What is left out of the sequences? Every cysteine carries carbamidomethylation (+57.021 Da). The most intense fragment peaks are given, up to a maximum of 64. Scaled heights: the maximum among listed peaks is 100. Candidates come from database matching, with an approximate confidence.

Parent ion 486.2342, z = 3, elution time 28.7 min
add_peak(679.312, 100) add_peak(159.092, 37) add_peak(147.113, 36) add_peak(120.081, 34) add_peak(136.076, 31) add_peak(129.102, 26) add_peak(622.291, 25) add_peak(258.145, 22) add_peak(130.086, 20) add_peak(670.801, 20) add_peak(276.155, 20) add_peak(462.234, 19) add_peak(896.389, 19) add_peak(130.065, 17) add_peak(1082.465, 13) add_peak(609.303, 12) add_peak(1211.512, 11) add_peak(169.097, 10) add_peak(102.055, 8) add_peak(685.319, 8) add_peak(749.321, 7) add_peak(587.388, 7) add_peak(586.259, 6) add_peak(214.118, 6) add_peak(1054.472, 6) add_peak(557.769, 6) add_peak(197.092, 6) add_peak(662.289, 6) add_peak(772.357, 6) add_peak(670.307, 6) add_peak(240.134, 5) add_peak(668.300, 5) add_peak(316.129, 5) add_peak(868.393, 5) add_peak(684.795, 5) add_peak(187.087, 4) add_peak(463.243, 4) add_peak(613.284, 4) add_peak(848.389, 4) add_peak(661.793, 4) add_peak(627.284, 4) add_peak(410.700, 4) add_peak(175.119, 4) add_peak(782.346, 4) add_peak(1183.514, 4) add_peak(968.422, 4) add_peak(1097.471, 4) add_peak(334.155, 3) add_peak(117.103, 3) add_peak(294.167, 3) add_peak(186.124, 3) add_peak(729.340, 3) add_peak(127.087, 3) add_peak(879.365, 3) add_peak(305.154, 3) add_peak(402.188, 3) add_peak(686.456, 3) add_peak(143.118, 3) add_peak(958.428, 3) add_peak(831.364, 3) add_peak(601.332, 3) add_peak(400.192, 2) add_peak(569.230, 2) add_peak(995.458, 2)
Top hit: VNERGEYFWEK
Assignment confidence: almost certain
Runners-up: none close
Modified residues: none
Elemental formula: C67H93N17O20
Error: +1.7 ppm
Cleavages seen: 8 of 10
Protein match: von Willebrand factor (VWF, P04275)
Order not fixed by the main ion series: G5-Y7
Assignments: 102.06 is immonium E, 120.08 is immonium F, 129.10 is y(1)-H2O, 130.09 is y(1)-NH3, 136.08 is immonium Y, 147.11 is y(1), 159.09 is immonium W, 186.12 is a(2), 197.09 is b(2)-NH3, 214.12 is b(2), 258.15 is y(2)-H2O, 276.16 is y(2), 305.15 is y(4)^2, 316.13 is internal-WE, 334.16 is internal-FW, 400.19 is internal-NER, 462.23 is y(3), 557.77 is y(8)^2, 609.30 is y(4), 613.28 is y(9)-H2O^2, 622.29 is y(9)^2, 668.30 is b(6)-NH3, 670.31 is y(10)-H2O^2, 670.80 is y(10)-NH3^2, 679.31 is y(10)^2, 831.36 is b(7)-NH3, 848.39 is b(7), 958.43 is y(7), 995.46 is b(8)

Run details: The sample was obtained from Homo sapiens. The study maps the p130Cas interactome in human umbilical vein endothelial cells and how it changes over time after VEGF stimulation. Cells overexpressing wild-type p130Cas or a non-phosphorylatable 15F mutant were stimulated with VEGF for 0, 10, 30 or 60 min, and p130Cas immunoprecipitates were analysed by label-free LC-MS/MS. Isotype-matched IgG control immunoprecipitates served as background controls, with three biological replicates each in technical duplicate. Recorded for this sample: strain: HUVEC; material: endothelial cell lysate immunoprecipitate; treatment: untreated; time: 0 min; method: nanoLC-MS/MS Q Exactive, label-free DDA. Protease used: trypsin. Fragment ions were generated by HCD.